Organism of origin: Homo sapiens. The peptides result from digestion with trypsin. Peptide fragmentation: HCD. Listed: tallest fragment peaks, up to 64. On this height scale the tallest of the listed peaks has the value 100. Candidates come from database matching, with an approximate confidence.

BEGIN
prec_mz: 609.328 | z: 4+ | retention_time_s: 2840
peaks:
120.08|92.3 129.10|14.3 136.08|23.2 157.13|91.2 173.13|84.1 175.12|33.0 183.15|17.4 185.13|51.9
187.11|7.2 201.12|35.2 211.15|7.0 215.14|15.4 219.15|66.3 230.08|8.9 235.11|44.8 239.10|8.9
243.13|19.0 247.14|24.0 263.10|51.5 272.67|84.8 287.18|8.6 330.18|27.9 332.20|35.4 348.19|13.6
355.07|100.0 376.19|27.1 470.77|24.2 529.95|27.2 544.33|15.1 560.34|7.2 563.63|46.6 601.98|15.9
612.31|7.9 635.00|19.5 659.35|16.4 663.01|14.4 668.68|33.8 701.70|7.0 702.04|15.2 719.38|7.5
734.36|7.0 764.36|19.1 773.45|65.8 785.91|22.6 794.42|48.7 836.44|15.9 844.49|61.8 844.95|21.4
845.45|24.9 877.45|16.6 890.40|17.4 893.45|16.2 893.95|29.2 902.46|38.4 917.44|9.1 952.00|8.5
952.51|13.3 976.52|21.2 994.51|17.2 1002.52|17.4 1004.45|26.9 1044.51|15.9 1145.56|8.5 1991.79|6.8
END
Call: AIFVTVDTPYLGNRLDDVRNR - 99%
Modified residues: none
Formula: C107H172N32O33
Protein's organism: Homo sapiens
Stretches of unproven order: A1-I2, P9-D16, V18-N20
Matched peaks: 120.08 imm F, 136.08 imm Y, 157.13 a2+, 173.13 internal-VT-CO, 175.12 y1+, 185.13 b2+, 201.12 internal-VT, 219.15 internal-FV-CO, 247.14 internal-FV, 272.67 y4++, 330.18 y5++, 332.20 b3+, 348.19 internal-FVT, 529.95 y13+++, 544.33 y4+, 563.63 y14+++, 601.98 y15+++, 635.00 y16+++, 659.35 y5+, 668.68 y17+++, 701.70 y18+++, 702.04 y18+++ iso1, 785.91 y13-NH3++, 794.42 y13++, 836.44 y14-NH3++, 844.95 y14++, 845.45 y14++ iso1, 893.45 y15-H2O++, 893.95 y15-NH3++, 902.46 y15++, 952.00 y16++, 952.51 y16++ iso1, 1002.52 y17++